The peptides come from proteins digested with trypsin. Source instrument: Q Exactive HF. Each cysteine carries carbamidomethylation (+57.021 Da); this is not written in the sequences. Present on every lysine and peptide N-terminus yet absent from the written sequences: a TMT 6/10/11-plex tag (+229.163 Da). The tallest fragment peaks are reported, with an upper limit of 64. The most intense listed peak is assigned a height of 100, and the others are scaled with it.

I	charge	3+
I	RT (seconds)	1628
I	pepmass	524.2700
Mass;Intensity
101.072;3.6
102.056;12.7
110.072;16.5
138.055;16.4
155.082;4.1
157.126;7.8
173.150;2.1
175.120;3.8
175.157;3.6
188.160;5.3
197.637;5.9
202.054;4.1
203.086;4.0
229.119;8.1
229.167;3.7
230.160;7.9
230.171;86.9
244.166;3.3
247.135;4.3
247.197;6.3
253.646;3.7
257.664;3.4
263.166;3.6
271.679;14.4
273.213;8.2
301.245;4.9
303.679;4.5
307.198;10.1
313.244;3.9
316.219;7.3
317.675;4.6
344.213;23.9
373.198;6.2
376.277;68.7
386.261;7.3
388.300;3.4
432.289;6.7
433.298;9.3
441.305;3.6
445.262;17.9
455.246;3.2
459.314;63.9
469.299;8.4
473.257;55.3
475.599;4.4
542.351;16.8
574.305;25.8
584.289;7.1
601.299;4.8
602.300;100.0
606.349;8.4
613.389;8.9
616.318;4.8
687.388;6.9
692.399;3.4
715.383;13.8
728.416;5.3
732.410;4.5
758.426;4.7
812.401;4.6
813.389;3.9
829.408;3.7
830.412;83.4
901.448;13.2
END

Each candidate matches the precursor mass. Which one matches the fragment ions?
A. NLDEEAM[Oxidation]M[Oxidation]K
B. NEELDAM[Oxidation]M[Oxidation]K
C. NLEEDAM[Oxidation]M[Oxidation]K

The answer is B.

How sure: 99%
Peaks accounted for: b3 at 602.30, tag ion at 230.17, b5 at 830.41, y1 at 376.28, y2-CH4SO at 459.31, b2 at 473.26, a3 at 574.31, b1 at 344.21, a2 at 445.26, b4 at 715.38, b6 at 901.45, imm. E at 102.06, y3-CH4SO at 606.35, internal LD at 229.12, a1 at 316.22, b3-H2O at 584.29, a4 at 687.39, b5-H2O at 812.40, b5-NH3 at 813.39, y2-NH3^2+ at 253.65, b2-H2O at 455.25